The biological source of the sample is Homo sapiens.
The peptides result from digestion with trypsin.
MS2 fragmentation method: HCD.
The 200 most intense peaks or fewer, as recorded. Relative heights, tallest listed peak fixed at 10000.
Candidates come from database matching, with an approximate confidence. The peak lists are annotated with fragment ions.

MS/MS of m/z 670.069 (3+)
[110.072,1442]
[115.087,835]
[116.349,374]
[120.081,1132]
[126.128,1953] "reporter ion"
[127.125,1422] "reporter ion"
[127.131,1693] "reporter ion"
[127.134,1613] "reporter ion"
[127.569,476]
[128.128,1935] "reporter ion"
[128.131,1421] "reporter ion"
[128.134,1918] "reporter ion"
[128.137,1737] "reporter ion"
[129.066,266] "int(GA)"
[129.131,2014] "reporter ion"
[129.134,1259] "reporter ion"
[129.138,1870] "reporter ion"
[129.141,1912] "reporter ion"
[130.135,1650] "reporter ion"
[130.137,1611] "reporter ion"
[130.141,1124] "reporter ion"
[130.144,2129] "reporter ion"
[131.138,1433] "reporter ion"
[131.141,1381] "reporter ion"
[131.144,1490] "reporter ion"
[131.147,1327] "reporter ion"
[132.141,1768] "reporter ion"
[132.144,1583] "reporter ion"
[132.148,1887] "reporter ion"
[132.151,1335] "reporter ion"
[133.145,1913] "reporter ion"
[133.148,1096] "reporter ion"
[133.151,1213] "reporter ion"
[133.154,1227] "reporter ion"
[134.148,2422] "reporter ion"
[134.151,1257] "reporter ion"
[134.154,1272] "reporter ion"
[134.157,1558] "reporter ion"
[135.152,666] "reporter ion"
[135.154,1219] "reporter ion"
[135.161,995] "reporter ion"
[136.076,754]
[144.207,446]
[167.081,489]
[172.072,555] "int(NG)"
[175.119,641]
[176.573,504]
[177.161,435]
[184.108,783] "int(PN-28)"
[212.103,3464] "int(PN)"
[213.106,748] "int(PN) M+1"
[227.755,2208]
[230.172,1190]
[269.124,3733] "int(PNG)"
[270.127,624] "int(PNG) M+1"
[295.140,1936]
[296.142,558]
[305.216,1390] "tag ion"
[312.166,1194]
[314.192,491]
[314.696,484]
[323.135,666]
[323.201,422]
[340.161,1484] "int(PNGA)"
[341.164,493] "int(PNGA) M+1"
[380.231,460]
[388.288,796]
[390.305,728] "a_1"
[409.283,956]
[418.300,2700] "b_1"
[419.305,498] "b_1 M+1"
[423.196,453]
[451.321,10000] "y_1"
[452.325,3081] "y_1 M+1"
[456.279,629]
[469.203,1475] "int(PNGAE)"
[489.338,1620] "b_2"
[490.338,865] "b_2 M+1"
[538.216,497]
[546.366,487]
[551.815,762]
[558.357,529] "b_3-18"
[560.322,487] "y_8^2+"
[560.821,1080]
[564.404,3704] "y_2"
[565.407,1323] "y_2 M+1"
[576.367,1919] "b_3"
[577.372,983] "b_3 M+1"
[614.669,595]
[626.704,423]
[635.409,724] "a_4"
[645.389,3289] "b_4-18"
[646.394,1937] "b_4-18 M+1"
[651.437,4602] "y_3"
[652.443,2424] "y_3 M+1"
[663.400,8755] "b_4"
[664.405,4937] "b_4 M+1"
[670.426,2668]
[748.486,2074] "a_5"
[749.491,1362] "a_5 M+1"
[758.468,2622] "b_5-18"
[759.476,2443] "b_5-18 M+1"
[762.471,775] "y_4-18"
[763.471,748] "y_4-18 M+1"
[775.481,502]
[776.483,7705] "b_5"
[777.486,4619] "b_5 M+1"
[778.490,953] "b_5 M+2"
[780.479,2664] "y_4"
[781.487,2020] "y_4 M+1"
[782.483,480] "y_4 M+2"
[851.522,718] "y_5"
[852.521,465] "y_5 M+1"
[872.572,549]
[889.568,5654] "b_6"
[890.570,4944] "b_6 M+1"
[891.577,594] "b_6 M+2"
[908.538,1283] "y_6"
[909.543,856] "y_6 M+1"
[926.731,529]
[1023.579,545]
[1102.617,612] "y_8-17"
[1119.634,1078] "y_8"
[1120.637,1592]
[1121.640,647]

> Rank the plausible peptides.
[TMTpro]-LASSILPNGAESLK[TMTpro]
Estimated probability: 99%
Also possible: none